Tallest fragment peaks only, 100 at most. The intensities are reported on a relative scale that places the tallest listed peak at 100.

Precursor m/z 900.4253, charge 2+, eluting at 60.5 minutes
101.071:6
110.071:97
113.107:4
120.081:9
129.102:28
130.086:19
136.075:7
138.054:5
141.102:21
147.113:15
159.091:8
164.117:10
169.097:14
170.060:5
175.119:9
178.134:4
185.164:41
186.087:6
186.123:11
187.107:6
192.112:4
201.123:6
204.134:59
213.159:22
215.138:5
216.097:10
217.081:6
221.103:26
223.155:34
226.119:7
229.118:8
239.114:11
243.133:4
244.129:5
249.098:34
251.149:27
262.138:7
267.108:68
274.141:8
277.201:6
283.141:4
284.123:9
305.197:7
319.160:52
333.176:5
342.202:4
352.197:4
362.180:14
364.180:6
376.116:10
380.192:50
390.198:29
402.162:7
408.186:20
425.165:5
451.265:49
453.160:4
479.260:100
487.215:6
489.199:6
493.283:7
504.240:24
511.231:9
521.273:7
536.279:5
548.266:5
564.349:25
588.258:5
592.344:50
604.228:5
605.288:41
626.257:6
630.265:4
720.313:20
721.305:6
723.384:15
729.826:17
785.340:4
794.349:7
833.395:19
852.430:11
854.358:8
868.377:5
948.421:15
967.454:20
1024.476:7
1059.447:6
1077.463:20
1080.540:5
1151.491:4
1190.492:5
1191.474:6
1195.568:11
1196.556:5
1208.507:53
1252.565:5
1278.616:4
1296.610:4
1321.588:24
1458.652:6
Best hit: VIEHIMEDLDTNAD[Carbamidomethyl]K
Estimated probability: 0.65
Also possible: VIEHIMEDLDTNADK[Carbamidomethyl] 0.05
Precursor neutral mass: 1798.836 Da
What each peak is (top candidate): 147.11 = y1 | 319.16 = y2 | 390.20 = y3 | 504.24 = y4 | 605.29 = y5 | 720.31 = y6 | 833.40 = y7 | 948.42 = y8 | 1077.46 = y9 | 1208.51 = y10 | 1321.59 = y11 | 1458.65 = y12 | 729.83 = y12²⁺ | 794.35 = y13²⁺ | 213.16 = b2 | 342.20 = b3 | 479.26 = b4 | 592.34 = b5 | 723.38 = b6 | 852.43 = b7 | 967.45 = b8 | 1080.54 = b9 | 1195.57 = b10 | 1296.61 = b11 | 129.10 = y1-H2O | 130.09 = y1-NH3 | 487.22 = y4-NH3 | 588.26 = y5-NH3 | 1059.45 = y9-H2O | 1190.49 = y10-H2O | 1191.47 = y10-NH3 | 785.34 = y13-H2O²⁺ | 185.16 = a2 | 451.27 = a4 | 564.35 = a5 | 186.09 = internal NA | 201.12 = internal DL-CO | 215.14 = internal IE-CO | 216.10 = internal TN | 217.08 = internal DT | 223.16 = internal HI-CO | 229.12 = internal DL | 239.11 = internal EH-CO | 243.13 = internal IE | 249.10 = internal EH-H2O | 251.15 = internal HI | 267.11 = internal EH | 362.18 = internal IEH-H2O | 376.12 = internal MED | 380.19 = internal IEH | 402.16 = internal DTNA | 489.20 = internal IMED | 511.23 = internal EHIM | 110.07 = imm. H

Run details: Organisms in this study: Mycobacterium tuberculosis and Homo sapiens. Sample details: extract: FASP tryptic digest. Proteins were digested with trypsin. Acquisition details: instrument Q Exactive, fragmentation HCD.